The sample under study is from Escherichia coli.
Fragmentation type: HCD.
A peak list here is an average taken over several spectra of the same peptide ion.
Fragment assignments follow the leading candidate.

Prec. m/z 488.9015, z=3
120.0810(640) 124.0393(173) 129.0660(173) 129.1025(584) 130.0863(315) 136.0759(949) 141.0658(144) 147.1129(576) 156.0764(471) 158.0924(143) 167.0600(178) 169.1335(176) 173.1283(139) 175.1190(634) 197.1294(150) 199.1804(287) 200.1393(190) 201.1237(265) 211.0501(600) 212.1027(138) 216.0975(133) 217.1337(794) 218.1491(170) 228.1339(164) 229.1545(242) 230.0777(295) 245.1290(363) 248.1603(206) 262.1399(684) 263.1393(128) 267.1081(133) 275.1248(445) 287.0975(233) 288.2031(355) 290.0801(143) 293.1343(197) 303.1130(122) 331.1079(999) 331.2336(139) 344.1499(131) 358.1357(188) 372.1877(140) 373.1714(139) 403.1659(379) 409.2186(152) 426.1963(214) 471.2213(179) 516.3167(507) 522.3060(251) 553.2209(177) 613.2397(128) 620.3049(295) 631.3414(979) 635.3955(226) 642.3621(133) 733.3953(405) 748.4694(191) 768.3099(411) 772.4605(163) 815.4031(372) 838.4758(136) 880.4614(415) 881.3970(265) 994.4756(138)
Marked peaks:
- 156.0764: y1 +H
- 293.1343: y2 +H
- 553.2209: y4 +ME
- 768.3099: y6 +SQ
- 881.3970: y7 +I
- 994.4756: y8 +I
- 129.0660: b2 +AG
- 358.1357: b4 +DN
- 471.2213: b5 +I
- 275.1248: y2-H2O
- 216.0975: a3
Peptide candidates:
1. AGDNIIISQMEHH | fairly high, 90%
Mods: none
Chemical formula: C61H97N19O21S
Monoisotopic mass: 1463.6827 Da
Source protein: Cysteine desulfurase (sufS, P77444)
Location: 112-124
Residues the ladder does not order: A1-G2, D3-N4, S8-Q9, M10-E11